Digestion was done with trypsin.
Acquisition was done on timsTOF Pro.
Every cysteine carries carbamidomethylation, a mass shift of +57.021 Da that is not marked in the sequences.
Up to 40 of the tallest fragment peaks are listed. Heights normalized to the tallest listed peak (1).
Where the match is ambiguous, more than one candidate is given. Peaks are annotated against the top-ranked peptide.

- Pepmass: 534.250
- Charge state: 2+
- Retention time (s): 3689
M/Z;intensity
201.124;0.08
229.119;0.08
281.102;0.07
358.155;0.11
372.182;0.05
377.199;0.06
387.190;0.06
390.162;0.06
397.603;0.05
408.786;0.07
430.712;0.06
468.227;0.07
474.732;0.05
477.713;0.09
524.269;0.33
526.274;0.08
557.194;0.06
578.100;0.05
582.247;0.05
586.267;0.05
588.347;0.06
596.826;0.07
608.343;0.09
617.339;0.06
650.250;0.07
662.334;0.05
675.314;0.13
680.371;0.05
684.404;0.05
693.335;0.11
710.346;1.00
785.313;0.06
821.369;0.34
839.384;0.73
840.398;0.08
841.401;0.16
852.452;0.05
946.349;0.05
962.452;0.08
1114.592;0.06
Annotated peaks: 201.124 [a2], 229.119 [b2], 358.155 [b3], 377.199 [y3], 468.227 [y7-NH3^2+], 524.269 [y4], 710.346 [y5], 821.369 [y6-H2O], 839.384 [y6]
Proposed peptide: DLEWFETK
Estimated confidence: 0.98
PTMs: none
Formula: C50H70N10O16
Theoretical neutral mass: 1066.4971 Da
Backbone bonds with an ion: 4 of 7
Measured neutral mass: 1066.485 Da
Order not fixed by the main ion series: D1-L2, E6-K8